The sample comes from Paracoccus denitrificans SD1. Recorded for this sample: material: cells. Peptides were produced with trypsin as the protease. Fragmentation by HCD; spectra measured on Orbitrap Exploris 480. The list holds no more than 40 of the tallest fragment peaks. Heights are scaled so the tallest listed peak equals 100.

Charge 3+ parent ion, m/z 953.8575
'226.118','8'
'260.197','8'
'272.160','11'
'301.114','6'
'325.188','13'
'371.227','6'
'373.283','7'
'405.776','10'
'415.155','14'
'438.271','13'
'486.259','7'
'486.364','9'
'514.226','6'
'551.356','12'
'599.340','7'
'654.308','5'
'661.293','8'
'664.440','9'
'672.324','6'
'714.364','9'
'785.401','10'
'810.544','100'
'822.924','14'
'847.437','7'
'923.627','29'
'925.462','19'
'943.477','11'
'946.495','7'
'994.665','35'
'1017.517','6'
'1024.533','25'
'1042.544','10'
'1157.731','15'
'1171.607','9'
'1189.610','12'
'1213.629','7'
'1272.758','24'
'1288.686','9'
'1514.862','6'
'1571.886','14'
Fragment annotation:
260.197: y2 +LK
373.283: y3 +L
486.364: y4 +L
810.544: y7 +PQV
405.776: y7²⁺
923.627: y8 +L
994.665: y9 +A
1157.731: y10 +Y
1272.758: y11 +D
1514.862: y15
1571.886: y16 +G
272.160: b3 +TGI
371.227: b4 +V
486.259: b5 +D
599.340: b6 +L
714.364: b7 +D
785.401: b8 +A
943.477: b10 +GT
1042.544: b11 +V
1189.610: b12 +F
1288.686: b13 +V
925.462: b10-H2O
1024.533: b11-H2O
1171.607: b12-H2O
226.118: PQ internal
301.114: GGAD internal
325.188: PQV internal
438.271: LPQV internal
551.356: PQVLL internal
664.440: PQVLLL internal
Proposed peptide: TGIVDLDAGTVFVGGGGADYALPQVLLLK (firm, 99%)
Modifications: none
Molecular formula: C131H211N31O40
Calculated monoisotopic mass: 2858.5430 Da
Mass error: +2.7 ppm
From protein: Helicase HerA-like C-terminal domain-containing protein (Pden_1380, A1B1T7)
Observed mass: 2858.551 Da
Order not fixed by the main ion series: T1-I3, G9-T10, G15-A18, P23-V25, L28-K29